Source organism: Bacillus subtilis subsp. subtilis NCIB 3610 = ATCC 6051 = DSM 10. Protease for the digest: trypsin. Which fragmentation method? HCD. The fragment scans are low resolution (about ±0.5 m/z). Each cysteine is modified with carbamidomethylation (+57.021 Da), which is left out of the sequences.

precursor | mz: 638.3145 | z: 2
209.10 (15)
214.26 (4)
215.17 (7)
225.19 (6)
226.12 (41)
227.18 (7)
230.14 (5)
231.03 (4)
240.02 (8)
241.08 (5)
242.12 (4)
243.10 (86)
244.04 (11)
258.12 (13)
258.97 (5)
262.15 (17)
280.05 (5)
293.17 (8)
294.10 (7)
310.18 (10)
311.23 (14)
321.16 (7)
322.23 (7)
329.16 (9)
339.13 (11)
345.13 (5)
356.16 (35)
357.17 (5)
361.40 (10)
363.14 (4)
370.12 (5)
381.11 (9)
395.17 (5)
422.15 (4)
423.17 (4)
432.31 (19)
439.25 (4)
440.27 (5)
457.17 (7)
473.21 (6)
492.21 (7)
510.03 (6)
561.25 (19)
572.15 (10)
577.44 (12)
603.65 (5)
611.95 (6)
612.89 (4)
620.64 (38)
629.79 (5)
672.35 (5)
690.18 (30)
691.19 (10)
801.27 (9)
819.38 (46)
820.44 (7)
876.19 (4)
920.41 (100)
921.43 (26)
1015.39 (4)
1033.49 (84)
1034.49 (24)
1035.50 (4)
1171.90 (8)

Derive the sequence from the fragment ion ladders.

The 2+ precursor ion, m/z 638.3145, has neutral mass 1274.614 Da.

The y series goes from the C-terminus, and its starting value is water plus a proton (19.018):
y2 262.15: +243.13 = possibly D + K/Q, or E + N, or G + W, or R + S (order not shown)
y3 361.40: +99.25 = V
y4 432.31: +70.91 = A
y5 561.25: +128.94 = E
y6 690.18: +128.93 = E
y7 819.38: +129.20 = E
y8 920.41: +101.03 = T
y9 1033.49: +113.08 = L/I
From the final y ion to the full peptide (MH+): 242.13 = possibly E + L/I, or K/Q + N (order not shown)

b ladder, read from the N-terminal end, beginning with a proton (1.007):
b2 243.10: +242.09 = possibly E + L/I, or K/Q + N (order not shown)
b3 356.16: +113.06 = L/I
b4 457.17: +101.01 = T

These steps get as far as <gap 242.09>LTEEEAV<gap 243.13>, leaving the gaps open. Any L could be I.

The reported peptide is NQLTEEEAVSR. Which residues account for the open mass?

- NQ: calculated 242.102, observed 242.09
- SR: calculated 243.133, observed 243.13
Calculated mass 1274.610 Da; observed 1274.614 Da.

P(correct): 99%
Explained peaks:
mz,ion
215.17,a2
225.19,b2-H2O
226.12,b2-NH3
243.10,b2
262.15,y2
339.13,b3-NH3
356.16,b3
357.17,b3 isotope
361.40,y3
432.31,y4
439.25,b4-H2O
440.27,b4-NH3
457.17,b4
561.25,y5
672.35,y6-H2O
690.18,y6
691.19,y6 isotope
801.27,y7-H2O
819.38,y7
820.44,y7 isotope
920.41,y8
921.43,y8 isotope
1033.49,y9
1034.49,y9 isotope